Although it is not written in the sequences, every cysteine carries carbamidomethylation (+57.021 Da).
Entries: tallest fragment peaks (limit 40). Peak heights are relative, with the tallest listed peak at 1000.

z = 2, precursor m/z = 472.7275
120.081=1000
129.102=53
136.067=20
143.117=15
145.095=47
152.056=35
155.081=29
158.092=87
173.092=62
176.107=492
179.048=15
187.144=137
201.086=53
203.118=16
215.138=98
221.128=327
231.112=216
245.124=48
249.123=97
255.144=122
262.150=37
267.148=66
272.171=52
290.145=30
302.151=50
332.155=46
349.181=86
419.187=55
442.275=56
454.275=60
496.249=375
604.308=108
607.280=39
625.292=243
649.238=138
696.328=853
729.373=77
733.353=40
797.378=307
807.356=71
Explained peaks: 262.150 is y2 +SR, 349.181 is y3 +S, 496.249 is y4 +F, 625.292 is y5 +E, 696.328 is y6 +A, 797.378 is y7 +T, 249.123 is b2 +FT, 158.092 is y1-NH3, 245.124 is y2-NH3, 332.155 is y3-NH3, 607.280 is y5-H2O, 231.112 is b2-H2O, 302.151 is b3-H2O, 221.128 is a2, 145.095 is internal TA-CO, 155.081 is internal TA-H2O, 173.092 is internal TA, 201.086 is internal AE, 120.081 is imm. F
Sequences that fit: {"FTAEFSSR": 0.99}
PTMs: none
Elemental formula: C42H61N11O14
Calculated mass: 943.4399 Da
Explained intensity: 70%
Species: Homo sapiens
Precursor neutral mass: 943.440 Da

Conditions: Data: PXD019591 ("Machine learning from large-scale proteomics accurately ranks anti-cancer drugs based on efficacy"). In terms of species, the sample is from Homo sapiens. Sample details: material: cancer cell line. The digest was prepared with trypsin. Source instrument: Q Exactive Plus.